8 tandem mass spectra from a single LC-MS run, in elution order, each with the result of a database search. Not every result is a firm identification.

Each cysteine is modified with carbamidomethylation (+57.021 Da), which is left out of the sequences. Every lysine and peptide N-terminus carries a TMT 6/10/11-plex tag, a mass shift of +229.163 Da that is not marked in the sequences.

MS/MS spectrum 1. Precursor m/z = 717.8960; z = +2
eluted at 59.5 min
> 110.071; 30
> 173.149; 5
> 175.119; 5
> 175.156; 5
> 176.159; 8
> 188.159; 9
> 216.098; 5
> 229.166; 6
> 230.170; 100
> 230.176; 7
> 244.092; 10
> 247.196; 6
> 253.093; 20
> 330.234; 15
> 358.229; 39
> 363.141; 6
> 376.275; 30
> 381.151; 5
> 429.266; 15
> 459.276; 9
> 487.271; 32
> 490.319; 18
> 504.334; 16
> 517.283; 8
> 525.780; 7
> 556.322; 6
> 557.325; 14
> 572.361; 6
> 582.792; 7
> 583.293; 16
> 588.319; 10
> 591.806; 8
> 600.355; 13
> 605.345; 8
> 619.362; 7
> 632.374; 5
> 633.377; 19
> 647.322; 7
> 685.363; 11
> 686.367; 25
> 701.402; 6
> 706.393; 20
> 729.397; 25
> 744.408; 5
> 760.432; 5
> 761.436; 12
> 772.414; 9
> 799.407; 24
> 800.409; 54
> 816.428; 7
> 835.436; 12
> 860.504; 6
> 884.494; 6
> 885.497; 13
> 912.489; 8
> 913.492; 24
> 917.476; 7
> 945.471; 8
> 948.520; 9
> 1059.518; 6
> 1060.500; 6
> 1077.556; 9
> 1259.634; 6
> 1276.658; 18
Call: QELESENK
Confidence: 99%
Close rivals: none found
Mods: only the fixed ones; Chemical formula: C55[13C]8H105N13[15N]2O22; From protein: Unconventional myosin-Va (MYO5A, A0A0B8S046); Taxon: Sus scrofa; Neutral mass: 1433.777 Da
Matched peaks: 230.17 tag ion; 330.23 a1; 358.23 b1; 376.28 y1; 459.28 a2; 487.27 b2; 490.32 y2; 572.36 a3; 600.36 b3; 619.36 y3; 701.40 a4; 706.39 y4; 729.40 b4; 799.41 b5-NH3; 816.43 b5; 835.44 y5; 917.48 a6; 945.47 b6; 948.52 y6; 1059.52 b7; 1077.56 y7
Likely interfering peptide: QAQENLHDQVQEQK (3+, m/z 718.38): 429.27 b2; 504.33 y2; 557.33 b3; 633.38 y3; 686.37 b4; 761.44 y4; 800.41 b5; 860.50 y5; 913.49 b6

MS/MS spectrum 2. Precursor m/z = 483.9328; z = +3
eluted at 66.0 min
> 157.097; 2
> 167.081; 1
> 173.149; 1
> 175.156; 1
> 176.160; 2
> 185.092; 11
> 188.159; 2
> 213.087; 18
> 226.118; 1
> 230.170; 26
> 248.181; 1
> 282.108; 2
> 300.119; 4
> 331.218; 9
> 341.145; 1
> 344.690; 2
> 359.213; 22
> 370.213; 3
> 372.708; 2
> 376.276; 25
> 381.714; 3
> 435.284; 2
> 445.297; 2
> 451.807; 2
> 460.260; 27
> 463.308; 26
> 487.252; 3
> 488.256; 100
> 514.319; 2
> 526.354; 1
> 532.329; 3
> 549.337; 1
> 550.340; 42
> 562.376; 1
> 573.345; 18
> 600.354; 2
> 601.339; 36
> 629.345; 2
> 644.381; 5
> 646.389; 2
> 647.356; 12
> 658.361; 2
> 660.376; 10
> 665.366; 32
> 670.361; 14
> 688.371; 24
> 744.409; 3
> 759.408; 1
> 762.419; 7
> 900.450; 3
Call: EEISPDSSK
Confidence: 99%
Close rivals: none found
Mods: only the fixed ones; Chemical formula: C56[13C]8H106N12[15N]2O23; Neutral mass: 1448.777 Da
Matched peaks: 157.10 int. SP-CO; 167.08 int. SP-H2O; 185.09 int. SP; 213.09 int. PD; 230.17 tag ion; 282.11 int. SPD-H2O; 300.12 int. SPD; 331.22 a1; 359.21 b1; 372.71 y5-H2O^2; 376.28 y1; 381.71 y5^2; 445.30 y2-H2O; 460.26 a2; 463.31 y2; 488.26 b2; 532.33 y3-H2O; 550.34 y3; 573.35 a3; 601.34 b3; 647.36 y4-H2O; 660.38 a4; 665.37 y4; 670.36 b4-H2O; 688.37 b4; 744.41 y5-H2O; 762.42 y5; 900.45 b6

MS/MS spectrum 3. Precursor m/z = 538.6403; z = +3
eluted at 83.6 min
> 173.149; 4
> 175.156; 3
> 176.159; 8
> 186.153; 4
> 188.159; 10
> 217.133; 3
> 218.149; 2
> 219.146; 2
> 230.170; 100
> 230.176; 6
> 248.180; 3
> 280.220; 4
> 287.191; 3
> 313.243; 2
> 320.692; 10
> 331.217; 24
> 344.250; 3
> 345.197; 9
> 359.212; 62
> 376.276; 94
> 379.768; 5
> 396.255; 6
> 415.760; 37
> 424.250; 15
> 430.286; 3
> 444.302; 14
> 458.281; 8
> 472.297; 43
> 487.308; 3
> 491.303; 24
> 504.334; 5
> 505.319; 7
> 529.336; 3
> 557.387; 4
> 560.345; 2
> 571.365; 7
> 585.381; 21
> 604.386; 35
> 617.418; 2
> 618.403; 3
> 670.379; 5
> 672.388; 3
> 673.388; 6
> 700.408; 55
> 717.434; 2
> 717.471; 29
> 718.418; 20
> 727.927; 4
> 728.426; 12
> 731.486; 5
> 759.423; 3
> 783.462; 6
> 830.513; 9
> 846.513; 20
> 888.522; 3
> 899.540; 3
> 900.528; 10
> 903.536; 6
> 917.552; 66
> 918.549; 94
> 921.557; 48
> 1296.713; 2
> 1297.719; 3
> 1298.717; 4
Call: GHPFAEELQK
Confidence: 90%
Close rivals: none found
Mods: only the fixed ones; Chemical formula: C68[13C]8H118N16[15N]2O20; Neutral mass: 1612.899 Da
Matched peaks: 230.17 tag ion; 287.19 b1; 376.28 y1; 396.26 a2; 424.25 b2; 487.31 y2-NH3; 504.33 y2; 617.42 y3

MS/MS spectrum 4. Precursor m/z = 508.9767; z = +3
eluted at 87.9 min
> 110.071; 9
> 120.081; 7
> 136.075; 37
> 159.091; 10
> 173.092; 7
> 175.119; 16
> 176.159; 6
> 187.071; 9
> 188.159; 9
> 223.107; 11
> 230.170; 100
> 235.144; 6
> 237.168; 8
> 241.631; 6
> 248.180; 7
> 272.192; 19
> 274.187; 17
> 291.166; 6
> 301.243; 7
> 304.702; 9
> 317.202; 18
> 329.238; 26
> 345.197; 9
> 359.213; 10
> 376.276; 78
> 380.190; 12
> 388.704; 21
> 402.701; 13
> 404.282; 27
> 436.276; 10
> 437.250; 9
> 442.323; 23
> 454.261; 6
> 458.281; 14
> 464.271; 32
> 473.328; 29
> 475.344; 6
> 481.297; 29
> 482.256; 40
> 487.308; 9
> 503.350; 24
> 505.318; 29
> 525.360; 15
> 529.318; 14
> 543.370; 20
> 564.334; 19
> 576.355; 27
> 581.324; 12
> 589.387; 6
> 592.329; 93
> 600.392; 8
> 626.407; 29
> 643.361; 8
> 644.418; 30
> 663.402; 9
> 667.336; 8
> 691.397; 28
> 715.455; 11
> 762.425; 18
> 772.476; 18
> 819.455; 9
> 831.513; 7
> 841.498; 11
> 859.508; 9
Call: DHVLLENVK
Confidence: 99%
Close rivals: none found
Mods: only the fixed ones; Chemical formula: C63[13C]8H119N15[15N]2O19; Neutral mass: 1523.908 Da
Matched peaks: 110.07 Imm-H; 230.17 tag ion; 241.63 b2^2; 291.17 b3^2; 317.20 a1; 345.20 b1; 376.28 y1; 454.26 a2; 475.34 y2; 482.26 b2; 581.32 b3; 589.39 y3; 831.51 y5
Likely interfering peptide: SFQVAGEAEK (3+, m/z 508.62): 464.27 b2; 505.32 y2; 576.36 y3; 592.33 b3; 691.40 b4; 819.46 b6

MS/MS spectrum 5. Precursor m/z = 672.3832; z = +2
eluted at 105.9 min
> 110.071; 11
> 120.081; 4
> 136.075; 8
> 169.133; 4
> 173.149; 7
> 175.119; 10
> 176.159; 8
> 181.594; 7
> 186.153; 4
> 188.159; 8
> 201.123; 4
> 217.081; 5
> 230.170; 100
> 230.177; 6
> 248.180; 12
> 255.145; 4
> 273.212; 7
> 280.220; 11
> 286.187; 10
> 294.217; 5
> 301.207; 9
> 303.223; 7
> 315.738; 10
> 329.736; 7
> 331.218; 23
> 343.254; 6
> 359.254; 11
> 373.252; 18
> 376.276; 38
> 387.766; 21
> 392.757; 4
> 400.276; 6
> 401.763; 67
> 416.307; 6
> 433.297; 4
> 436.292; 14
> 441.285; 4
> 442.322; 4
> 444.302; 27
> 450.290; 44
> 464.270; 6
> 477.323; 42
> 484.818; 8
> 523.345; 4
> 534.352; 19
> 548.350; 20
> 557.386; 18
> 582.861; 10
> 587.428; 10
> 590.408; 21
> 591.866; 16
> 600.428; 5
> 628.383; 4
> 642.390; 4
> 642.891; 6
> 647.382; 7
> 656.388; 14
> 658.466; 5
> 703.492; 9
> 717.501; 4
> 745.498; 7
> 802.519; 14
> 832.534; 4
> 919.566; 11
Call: AYVEEFK
Confidence: 60%
Close rivals: none of these, probability 40%
Neutral mass: 1342.752 Da
Matched peaks: 120.08 Imm-F; 136.08 Imm-Y; 230.17 tag ion; 273.21 a1; 301.21 b1; 359.25 y1-NH3; 376.28 y1; 464.27 b2; 523.35 y2

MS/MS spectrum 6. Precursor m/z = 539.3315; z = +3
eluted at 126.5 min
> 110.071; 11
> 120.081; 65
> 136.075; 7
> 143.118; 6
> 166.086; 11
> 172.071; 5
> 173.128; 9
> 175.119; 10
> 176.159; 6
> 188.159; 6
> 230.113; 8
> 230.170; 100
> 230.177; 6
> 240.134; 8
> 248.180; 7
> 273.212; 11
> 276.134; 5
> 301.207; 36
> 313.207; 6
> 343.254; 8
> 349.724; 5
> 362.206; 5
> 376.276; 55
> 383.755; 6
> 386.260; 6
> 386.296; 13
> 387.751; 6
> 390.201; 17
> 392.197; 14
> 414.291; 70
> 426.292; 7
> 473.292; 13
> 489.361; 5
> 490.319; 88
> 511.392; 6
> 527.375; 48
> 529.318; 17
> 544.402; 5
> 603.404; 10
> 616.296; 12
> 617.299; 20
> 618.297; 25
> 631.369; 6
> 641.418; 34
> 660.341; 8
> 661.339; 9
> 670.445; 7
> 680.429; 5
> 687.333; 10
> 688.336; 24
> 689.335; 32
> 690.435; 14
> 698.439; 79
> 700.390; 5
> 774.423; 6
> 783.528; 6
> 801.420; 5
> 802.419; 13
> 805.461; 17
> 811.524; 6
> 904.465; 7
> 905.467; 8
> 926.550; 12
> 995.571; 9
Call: AILNGIDSINK
Confidence: 99%
Close rivals: none found
Mods: only the fixed ones; Chemical formula: C66[13C]8H128N16[15N]2O21; From protein: Structural maintenance of chromosomes protein (SMC3, A0A8W4FFA1); Taxon: Sus scrofa; Neutral mass: 1614.973 Da
Matched peaks: 172.07 int. NG; 230.17 tag ion; 273.21 a1; 301.21 b1; 376.28 y1; 386.30 a2; 414.29 b2; 473.29 y2-NH3; 490.32 y2; 527.38 b3; 603.40 y3; 641.42 b4; 670.45 a5; 680.43 b5-H2O; 690.44 y4; 698.44 b5; 783.53 a6; 805.46 y5; 811.52 b6; 926.55 b7; 995.57 b8-H2O

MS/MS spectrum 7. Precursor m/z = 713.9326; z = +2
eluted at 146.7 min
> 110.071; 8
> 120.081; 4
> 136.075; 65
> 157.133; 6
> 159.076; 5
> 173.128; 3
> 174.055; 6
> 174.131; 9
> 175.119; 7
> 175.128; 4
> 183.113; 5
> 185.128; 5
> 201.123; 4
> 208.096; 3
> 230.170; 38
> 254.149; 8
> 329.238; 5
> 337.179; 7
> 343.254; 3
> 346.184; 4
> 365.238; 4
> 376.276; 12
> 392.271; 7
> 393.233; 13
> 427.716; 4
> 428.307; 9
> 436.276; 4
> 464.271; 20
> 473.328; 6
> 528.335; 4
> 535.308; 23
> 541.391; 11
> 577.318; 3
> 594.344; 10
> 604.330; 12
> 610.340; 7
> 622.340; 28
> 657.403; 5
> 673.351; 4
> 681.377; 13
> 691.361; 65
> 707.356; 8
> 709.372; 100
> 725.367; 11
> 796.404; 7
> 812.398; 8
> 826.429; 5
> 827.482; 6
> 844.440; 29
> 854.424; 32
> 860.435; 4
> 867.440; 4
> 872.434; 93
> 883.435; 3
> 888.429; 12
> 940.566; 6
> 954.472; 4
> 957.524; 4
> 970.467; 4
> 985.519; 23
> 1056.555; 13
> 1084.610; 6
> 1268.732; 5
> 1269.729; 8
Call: LGQLEGLLQAR
Confidence: 90%
Close rivals: none found
Mods: only the fixed ones; Chemical formula: C60[13C]4H112N17[15N]O18; Neutral mass: 1425.851 Da
Matched peaks: 175.12 y1; 230.17 tag ion; 343.25 b1; 528.34 b3; 657.40 y6; 827.48 b6; 940.57 b7; 1084.61 y10

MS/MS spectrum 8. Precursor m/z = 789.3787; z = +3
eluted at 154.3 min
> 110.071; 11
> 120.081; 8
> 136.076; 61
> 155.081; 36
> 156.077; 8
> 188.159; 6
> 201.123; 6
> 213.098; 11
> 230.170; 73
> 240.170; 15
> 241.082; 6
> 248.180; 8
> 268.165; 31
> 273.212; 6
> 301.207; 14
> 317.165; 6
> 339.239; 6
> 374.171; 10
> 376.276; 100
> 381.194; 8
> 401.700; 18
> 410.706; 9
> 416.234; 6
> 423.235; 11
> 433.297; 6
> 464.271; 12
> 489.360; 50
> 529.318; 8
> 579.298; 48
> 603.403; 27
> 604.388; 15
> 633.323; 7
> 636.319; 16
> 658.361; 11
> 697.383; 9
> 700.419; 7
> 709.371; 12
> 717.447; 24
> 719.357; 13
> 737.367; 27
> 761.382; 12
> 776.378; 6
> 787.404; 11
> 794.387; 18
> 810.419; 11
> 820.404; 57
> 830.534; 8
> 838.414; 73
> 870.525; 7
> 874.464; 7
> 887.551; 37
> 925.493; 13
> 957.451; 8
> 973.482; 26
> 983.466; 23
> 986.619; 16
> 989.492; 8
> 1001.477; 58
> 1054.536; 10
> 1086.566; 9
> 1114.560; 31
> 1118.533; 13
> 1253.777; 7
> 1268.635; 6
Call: ADLEENEEVAAEAEVDPLGH
Confidence: 90%
Close rivals: none found
Mods: only the fixed ones; Chemical formula: C97[13C]4H157N24[15N]O40; From protein: Tubulin beta chain (TUBB1, A0A8D0SK42); Taxon: Sus scrofa; Neutral mass: 2365.114 Da
Matched peaks: 110.07 Imm-H; 156.08 y1; 213.10 y2; 230.17 tag ion; 273.21 a1; 301.21 b1; 416.23 b2; 423.24 y4; 529.32 b3; 658.36 b4; 787.40 b5
Likely interfering peptide: AYDGTTYLPGIVGLNNIK (3+, m/z 789.78): 376.28 y1; 464.27 b2; 489.36 y2; 579.30 b3; 603.40 y3; 636.32 b4; 717.45 y4; 737.37 b5; 830.53 y5; 838.41 b6; 887.55 y6; 986.62 y7; 1001.48 b7; 1114.56 b8; 1253.78 y10; 1268.64 b10

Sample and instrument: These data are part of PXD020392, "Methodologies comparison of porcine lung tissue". Sample origin: Sus scrofa domesticus. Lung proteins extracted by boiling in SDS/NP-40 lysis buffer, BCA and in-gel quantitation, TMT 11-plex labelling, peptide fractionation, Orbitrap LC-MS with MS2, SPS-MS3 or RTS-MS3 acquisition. The sample: material: lung tissue; tmt mix: control and hydrogen sulfide inhalation lung samples; fraction: fraction 4. Digested with trypsin. Fragmentation by HCD; spectra measured on Orbitrap Fusion Lumos.